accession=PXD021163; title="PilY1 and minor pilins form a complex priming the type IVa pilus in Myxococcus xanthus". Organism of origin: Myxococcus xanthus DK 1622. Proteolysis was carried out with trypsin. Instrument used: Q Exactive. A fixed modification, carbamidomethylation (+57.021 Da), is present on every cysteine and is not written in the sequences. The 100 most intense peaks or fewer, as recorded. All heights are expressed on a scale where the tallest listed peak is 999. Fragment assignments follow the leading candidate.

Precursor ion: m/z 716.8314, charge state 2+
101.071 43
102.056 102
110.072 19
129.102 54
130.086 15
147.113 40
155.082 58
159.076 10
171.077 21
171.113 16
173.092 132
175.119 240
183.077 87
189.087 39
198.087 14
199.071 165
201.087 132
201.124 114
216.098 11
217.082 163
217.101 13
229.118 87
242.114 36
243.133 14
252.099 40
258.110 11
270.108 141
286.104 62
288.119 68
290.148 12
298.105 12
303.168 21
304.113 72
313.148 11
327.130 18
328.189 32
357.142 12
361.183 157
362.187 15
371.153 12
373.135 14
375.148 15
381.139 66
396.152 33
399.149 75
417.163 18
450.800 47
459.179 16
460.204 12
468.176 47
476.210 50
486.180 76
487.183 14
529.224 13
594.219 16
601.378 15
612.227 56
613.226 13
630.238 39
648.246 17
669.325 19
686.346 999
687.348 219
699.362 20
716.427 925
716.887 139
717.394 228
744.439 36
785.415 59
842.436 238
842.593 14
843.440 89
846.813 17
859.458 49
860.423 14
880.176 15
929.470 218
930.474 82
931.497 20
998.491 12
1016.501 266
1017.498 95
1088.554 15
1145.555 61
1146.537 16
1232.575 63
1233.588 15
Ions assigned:
- 175.119: y1 +R
- 290.148: y2 +D
- 361.183: y3 +A
- 476.210: y4 +D
- 686.346: y6 +PL
- 785.415: y7 +V
- 842.436: y8 +G
- 929.470: y9 +S
- 1016.501: y10 +S
- 1232.575: y12 +SE
- 201.087: b2 +EA
- 288.119: b3 +S
- 417.163: b4 +E
- 648.246: b7 +SSG
- 459.179: y4-NH3
- 669.325: y6-NH3
- 998.491: y10-H2O
- 183.077: b2-H2O
- 270.108: b3-H2O
- 399.149: b4-H2O
- 486.180: b5-H2O
- 630.238: b7-H2O
- 102.056: a1
- 173.092: a2
- 159.076: AS internal
- 189.087: SE-CO internal
- 199.071: SE-H2O internal
- 201.124: LD-CO internal
- 217.082: SE internal
- 229.118: LD internal
- 286.104: SES-H2O internal
- 304.113: SES internal
- 362.187: y3+i
- 487.183: b5-H2O+i
- 687.348: y6+i
- 843.440: y8+i
- 930.474: y9+i
- 1017.498: y10+i
- 1233.588: y12+i
Peptide call: EASESSGVPLDADR, 0.99
Chemical formula: C57H93N17O26 | Monoisotopic mass: 1431.6478 Da | Precursor mass error: +0.3 ppm | Explained intensity: 65% | Protein match: Metallo-beta-lactamase family protein (MXAN_5359, Q1D1G4) | Organism: Myxococcus xanthus | Residues whose order the peaks leave open: E1-A2, P9-L10